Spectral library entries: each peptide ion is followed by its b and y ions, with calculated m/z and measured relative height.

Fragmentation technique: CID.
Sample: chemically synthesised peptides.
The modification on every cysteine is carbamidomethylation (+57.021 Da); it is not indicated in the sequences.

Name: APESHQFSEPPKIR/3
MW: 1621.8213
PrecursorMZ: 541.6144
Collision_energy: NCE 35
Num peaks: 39
169.097 5 b2
175.119 3 y1
208.653 1 y3++
257.179 6 y4++
261.619 1 b5++
288.203 5 y2
298.140 6 b3
305.705 100 y5++
325.648 3 b6++
370.227 1 y6++
385.172 12 b4
399.182 4 b7++
413.743 7 y7++
416.298 6 y3
442.698 9 b8++
487.277 18 y8++
507.220 21 b9++
513.351 54 y4
522.231 20 b5
551.306 6 y9++
555.746 3 b10++
604.273 2 b11++
610.404 94 y5
619.836 26 y10++
650.289 9 b6
663.352 38 y11++
668.320 2 b12++
724.862 5 b13++
727.873 90 y12++
739.446 12 y6
776.399 22 y13++
797.358 7 b7
826.478 11 y7
884.390 3 b8
973.547 5 y8
1013.432 23 b9
1101.605 2 y9
1110.485 1 b10
1207.538 1 b11

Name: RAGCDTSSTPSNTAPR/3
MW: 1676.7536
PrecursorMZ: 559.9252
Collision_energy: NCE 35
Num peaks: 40
172.108 1 y3++
175.119 1 y1
228.146 1 b2
272.172 9 y2
279.653 1 y5++
285.167 1 b3
323.169 1 y6++
331.140 3 b6++
343.209 8 y3
371.696 74 y7++
374.656 3 b7++
418.172 3 b8++
422.220 10 y8++
444.257 5 y4
465.736 5 y9++
468.696 35 b9++
509.252 4 y10++
517.222 3 b10++
560.225 1 b5
617.289 1 y12++
617.759 5 b12++
645.331 5 y6
661.272 5 b6
668.283 18 b13++
697.304 1 y13++
703.802 21 b14++
725.815 7 y14++
742.384 100 y7
748.304 9 b7
752.328 1 b15++
761.334 1 y15++
835.336 6 b8
843.432 5 y8
930.464 3 y9
936.384 33 b9
1017.496 1 y10
1033.437 1 b10
1118.544 1 y11
1120.469 1 b11
1234.512 1 b12

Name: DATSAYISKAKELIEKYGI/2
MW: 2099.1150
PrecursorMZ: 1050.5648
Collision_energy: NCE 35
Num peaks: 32
352.187 1 y3
375.151 1 b4
446.188 3 b5
469.235 1 b9++
480.282 12 y4
504.753 1 b10++
568.801 1 b11++
582.337 1 y10++
609.251 22 b6
609.324 22 y5
633.322 2 b12++
646.385 1 y11++
689.864 2 b13++
689.901 2 y12++
722.336 15 b7
722.408 15 y6
746.406 3 b14++
746.443 3 y13++
809.368 4 b8
810.928 6 b15++
827.974 6 y14++
835.492 8 y7
863.493 7 y15++
874.975 55 b16++
907.009 7 y16++
937.463 4 b9
956.507 100 b17++
957.533 13 y17++
964.535 11 y8
985.017 43 b18++
993.051 33 y18++
1008.500 12 b10

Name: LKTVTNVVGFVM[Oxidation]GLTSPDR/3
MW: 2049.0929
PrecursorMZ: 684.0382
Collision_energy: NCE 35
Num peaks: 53
194.103 1 y3++
242.186 3 b2
272.179 1 b5++
288.143 1 y5++
290.146 2 y2
329.200 2 b6++
343.234 1 b3
344.685 1 y6++
373.196 1 y7++
378.734 2 b7++
387.199 36 y3
428.269 2 b8++
442.302 4 b4
446.713 24 y8++
474.231 76 y4
496.247 21 y9++
530.313 11 b10++
543.350 20 b5
569.782 8 y10++
575.278 100 y5
579.848 14 b11++
598.292 21 y11++
647.827 20 y12++
653.365 33 b12++
657.393 7 b6
688.362 2 y6
697.361 3 y13++
738.418 31 b14++
745.384 70 y7
754.382 3 y14++
756.461 19 b7
788.942 36 b15++
804.906 9 y15++
832.458 21 b16++
854.440 3 y16++
855.530 23 b8
880.984 6 b17++
892.419 53 y8
904.964 9 y17++
912.551 21 b9
938.498 5 b18++
969.012 2 y18++
991.488 14 y9
1059.620 23 b10
1138.556 3 y10
1158.688 15 b11
1195.578 11 y11
1294.646 1 y12
1305.724 1 b12
1362.745 1 b13
1393.714 1 y13
1475.829 1 b14
1608.805 1 y15

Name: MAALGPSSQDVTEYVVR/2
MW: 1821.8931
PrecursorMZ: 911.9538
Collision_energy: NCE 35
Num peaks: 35
274.122 14 b3
274.187 14 y2
373.256 11 y3
387.206 12 b4
444.228 11 b5
490.756 1 y8++
536.319 16 y4
541.280 2 b6
598.301 1 y10++
628.312 5 b7
641.817 3 y11++
665.362 7 y5
690.344 55 y12++
715.344 6 b8
718.854 100 y13++
766.409 43 y6
775.396 90 y14++
810.915 68 y15++
843.403 12 b9
846.434 2 y16++
865.478 16 y7
958.430 5 b10
980.505 27 y8
1057.498 17 b11
1108.563 18 y9
1158.546 3 b12
1195.595 21 y10
1282.627 5 y11
1287.589 9 b13
1379.680 88 y12
1436.702 81 y13
1450.652 6 b14
1549.720 15 b15
1549.786 15 y14
1648.789 8 b16

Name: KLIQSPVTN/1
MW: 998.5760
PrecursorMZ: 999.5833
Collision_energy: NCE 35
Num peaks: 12
333.177 1 y3
355.270 4 b3
430.230 18 y4
483.329 8 b4
517.262 15 y5
570.361 35 b5
645.320 11 y6
667.414 5 b6
758.404 10 y7
766.482 48 b7
867.530 100 b8
871.488 17 y8

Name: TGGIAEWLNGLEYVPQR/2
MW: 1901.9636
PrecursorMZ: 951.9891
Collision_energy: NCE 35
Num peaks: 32
303.178 1 y2
329.182 1 b4
400.219 100 b5
400.230 100 y3
481.259 1 y8++
499.299 21 y4
529.262 9 b6
538.280 1 y9++
662.362 25 y5
687.862 10 y11++
715.341 7 b7
752.383 5 y12++
791.405 25 y6
828.425 19 b8
844.444 6 y14++
901.465 5 y16++
904.489 6 y7
942.468 70 b9
961.510 19 y8
999.489 5 b10
1075.553 24 y9
1112.573 12 b11
1188.637 17 y10
1241.616 13 b12
1374.716 19 y11
1404.679 18 b13
1503.748 87 b14
1503.759 87 y12
1574.796 4 y13
1600.801 1 b15
1687.880 1 y14
1728.859 3 b16

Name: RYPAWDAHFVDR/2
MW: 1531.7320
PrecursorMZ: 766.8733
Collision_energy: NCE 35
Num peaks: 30
290.146 1 y2
320.172 4 b2
372.693 2 y6++
389.214 2 y3
395.188 1 b6++
417.224 1 b3
488.262 3 b4
499.236 8 b8++
523.246 1 y8++
536.283 3 y4
558.765 2 y9++
572.770 5 b9++
607.291 5 y10++
622.304 5 b10++
673.342 5 y5
674.341 5 b5
679.817 6 b11++
688.823 5 y11++
744.379 100 y6
789.368 83 b6
859.406 5 y7
860.405 7 b7
997.464 5 b8
1045.485 3 y8
1116.522 2 y9
1144.532 4 b9
1213.575 17 y10
1243.601 2 b10
1358.628 42 b11
1376.638 12 y11

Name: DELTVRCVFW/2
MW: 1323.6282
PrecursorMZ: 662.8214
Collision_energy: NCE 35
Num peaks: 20
352.166 64 y2
357.693 1 b6++
358.161 5 b3
433.721 1 y6++
437.708 1 b7++
459.209 6 b4
484.245 1 y7++
540.787 16 y8++
558.277 3 b5
605.308 1 y9++
611.265 7 y4
714.378 15 b6
767.366 29 y5
866.434 15 y6
874.409 6 b7
967.482 19 y7
973.477 100 b8
1080.566 5 y8
1120.546 91 b9
1209.609 1 y9

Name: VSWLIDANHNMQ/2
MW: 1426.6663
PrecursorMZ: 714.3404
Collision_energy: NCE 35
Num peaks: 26
278.117 3 y2
373.187 12 b3
392.160 3 y3
415.167 2 y7++
486.271 32 b4
518.764 1 b9++
528.251 4 y9++
529.219 16 y4
575.786 14 b10++
599.355 36 b5
621.290 55 y10++
641.306 71 b11++
643.262 27 y5
664.806 8 y11++
714.299 1 y6
714.382 1 b6
785.419 10 b7
829.326 100 y7
899.462 6 b8
942.410 71 y8
1036.521 10 b9
1055.494 22 y9
1150.564 17 b10
1241.573 3 y10
1281.604 83 b11
1328.605 1 y11